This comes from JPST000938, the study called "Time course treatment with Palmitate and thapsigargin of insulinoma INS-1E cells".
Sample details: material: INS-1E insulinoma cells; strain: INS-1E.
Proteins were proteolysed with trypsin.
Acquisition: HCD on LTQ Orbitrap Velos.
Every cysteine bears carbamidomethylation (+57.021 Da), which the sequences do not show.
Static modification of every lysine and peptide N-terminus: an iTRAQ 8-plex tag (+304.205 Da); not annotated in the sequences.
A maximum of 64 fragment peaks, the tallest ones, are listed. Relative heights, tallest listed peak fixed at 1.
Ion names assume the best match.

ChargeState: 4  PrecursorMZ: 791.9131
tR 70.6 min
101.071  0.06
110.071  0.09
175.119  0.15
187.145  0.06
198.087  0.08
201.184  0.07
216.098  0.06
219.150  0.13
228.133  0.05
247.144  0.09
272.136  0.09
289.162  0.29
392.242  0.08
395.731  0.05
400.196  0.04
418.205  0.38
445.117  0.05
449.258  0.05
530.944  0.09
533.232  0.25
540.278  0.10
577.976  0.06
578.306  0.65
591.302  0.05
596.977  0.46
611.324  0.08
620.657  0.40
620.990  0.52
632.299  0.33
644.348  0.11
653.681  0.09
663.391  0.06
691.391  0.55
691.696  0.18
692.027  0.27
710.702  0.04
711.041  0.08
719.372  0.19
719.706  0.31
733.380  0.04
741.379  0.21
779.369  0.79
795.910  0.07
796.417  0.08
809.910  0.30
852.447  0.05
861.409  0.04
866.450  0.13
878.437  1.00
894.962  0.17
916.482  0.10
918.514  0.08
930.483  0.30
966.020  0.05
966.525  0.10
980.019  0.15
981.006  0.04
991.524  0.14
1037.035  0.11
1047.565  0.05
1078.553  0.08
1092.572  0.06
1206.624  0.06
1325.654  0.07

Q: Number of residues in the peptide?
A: The peptide is 25 residues long.

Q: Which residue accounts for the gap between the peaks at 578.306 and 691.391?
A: Spacing 113.085 -> leucine or isoleucine (L/I), residue mass 113.084.

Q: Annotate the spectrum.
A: y7 878.437; y6 779.369; b3 578.306; b4 691.391; b14^3 iso1 620.990; b13^3 596.977; b14^3 620.657; y3 418.205; y5 632.299; b11^2 809.910; b14^2 930.483; y2 289.162; b16^3 iso1 692.027; y4 533.232; b10^2 741.379; b16^3 691.696; b13^2 894.962; y1 175.119; b15^2 980.019; y8 991.524; b12^2 866.450; int(VF-CO) 219.150; b16^2 1037.035; b22^3 916.482; b11^3 540.278; imm H 110.071; b15^3 653.681; int(VF) 247.144; y2-NH3 272.136; b1 392.242; b6 918.514; int(NT-H2O) 198.087; b17-H2O^2 1078.553; b9 1325.654; b12^3 577.976; y9 1092.572; imm Q 101.071; y10 1206.624; int(NT) 216.098; a4 663.391; b7 1047.565; int(VQ) 228.133; y7-NH3 861.409; y3-H2O 400.196

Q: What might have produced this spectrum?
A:
1. SGEIVQEYDRHLGAVNTIVFVDENR [0.99]

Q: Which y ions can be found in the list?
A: y1, y2, y3, y4, y5, y6, y7, y8, y9 and y10.

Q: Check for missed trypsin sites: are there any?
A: Cleavage did not occur after R10; the total is 1.